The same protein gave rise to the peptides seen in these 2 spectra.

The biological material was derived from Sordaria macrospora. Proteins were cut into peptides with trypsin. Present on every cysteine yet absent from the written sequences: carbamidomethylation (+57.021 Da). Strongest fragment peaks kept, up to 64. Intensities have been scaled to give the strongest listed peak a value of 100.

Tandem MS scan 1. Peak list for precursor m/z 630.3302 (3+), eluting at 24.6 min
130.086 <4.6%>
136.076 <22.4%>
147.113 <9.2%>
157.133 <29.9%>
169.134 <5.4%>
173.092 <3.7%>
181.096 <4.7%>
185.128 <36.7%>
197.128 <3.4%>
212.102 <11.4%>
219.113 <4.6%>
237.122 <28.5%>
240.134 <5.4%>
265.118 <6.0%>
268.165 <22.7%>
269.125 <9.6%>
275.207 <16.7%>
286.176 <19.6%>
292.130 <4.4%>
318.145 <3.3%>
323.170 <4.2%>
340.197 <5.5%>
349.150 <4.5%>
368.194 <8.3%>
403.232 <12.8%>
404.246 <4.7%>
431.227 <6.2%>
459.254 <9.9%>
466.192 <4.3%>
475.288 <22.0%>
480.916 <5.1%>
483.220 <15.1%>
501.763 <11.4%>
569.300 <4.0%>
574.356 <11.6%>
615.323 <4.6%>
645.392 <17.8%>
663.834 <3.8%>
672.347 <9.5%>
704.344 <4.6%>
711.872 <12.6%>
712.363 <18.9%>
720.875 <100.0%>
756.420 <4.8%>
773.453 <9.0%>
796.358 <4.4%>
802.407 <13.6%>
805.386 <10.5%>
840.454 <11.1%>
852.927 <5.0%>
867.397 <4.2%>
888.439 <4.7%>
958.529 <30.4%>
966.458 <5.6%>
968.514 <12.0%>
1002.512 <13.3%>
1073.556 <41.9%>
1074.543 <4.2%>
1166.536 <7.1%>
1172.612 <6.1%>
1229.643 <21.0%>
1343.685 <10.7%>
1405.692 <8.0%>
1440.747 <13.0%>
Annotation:
720.875,y14(2+)
1073.556,y10
185.128,b2
958.529,y9
157.133,a2
237.122,internal TY-28
268.165,b3-18
136.076,imm. Y
475.288,y4
1229.643,y12
286.176,b3
712.363,y14-17(2+)
645.392,y6
275.207,y2
483.220,internal PNGVD
802.407,y15(2+)
1440.747,y14
711.872,y14-18(2+)
574.356,y5
212.102,internal PN
1343.685,y13
269.125,internal PNG
672.347,y13(2+)
147.113,y1
773.453,y7
368.194,internal PNGV
431.227,b4-18
1172.612,y11
265.118,internal TY
852.927,y16(2+)
756.420,y7-17
888.439,y17(2+)
404.246,y3
615.323,y12(2+)
130.086,y1-17
663.834,y13-17(2+)
173.092,internal AT
Putative peptide: LATYPNGVDGQQAVAEKK (confidence 0.99)

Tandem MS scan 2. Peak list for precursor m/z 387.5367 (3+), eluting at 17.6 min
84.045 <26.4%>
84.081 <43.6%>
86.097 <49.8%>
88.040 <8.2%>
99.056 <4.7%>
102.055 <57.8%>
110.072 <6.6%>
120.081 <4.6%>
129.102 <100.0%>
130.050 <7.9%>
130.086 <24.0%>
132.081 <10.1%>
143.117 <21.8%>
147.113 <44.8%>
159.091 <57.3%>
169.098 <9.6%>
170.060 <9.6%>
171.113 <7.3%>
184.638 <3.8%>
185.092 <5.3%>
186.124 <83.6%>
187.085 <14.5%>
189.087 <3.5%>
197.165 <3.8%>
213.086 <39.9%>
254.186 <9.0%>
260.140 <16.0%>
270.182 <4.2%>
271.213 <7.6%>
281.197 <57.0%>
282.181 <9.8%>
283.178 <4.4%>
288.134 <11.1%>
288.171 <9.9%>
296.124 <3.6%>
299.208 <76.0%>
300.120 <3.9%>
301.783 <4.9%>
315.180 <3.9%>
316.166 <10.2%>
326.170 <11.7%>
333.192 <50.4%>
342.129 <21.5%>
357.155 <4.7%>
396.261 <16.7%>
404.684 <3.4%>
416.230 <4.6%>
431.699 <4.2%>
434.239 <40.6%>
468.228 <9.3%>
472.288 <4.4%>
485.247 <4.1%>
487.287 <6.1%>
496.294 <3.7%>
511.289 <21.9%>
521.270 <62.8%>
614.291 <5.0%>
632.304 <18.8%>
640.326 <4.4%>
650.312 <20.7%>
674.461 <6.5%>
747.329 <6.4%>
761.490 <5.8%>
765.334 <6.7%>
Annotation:
129.102,y1-18
186.124,b2
299.208,b3
521.270,y4
102.055,imm. E
159.091,imm. W
281.197,b3-18
333.192,y2
86.097,imm. L/I
147.113,y1
84.081,imm. K-17
434.239,y3
213.086,internal PD
84.045,imm. E-18
130.086,y1-17
511.289,b5
342.129,internal PDE
650.312,y5
632.304,y5-18
396.261,b4
326.170,internal IPD
288.134,y7(3+)
316.166,y2-17
282.181,b3-17
169.098,b2-17
88.040,imm. D
271.213,a3
765.334,y6
747.329,y6-18
185.092,internal PD-28
416.230,y3-18
640.326,b6
431.699,y7(2+)
315.180,y2-18
189.087,internal ST
Putative peptide: GKIPDESTWK (confidence 0.99)

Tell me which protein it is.
phosphoserine transaminase (SMACR_04494, A0A8S9A163).

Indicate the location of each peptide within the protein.
GKIPDESTWK (173-182), LATYPNGVDGQQAVAEKK (321-338).

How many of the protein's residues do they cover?
28 of 431 amino acid residues (6%).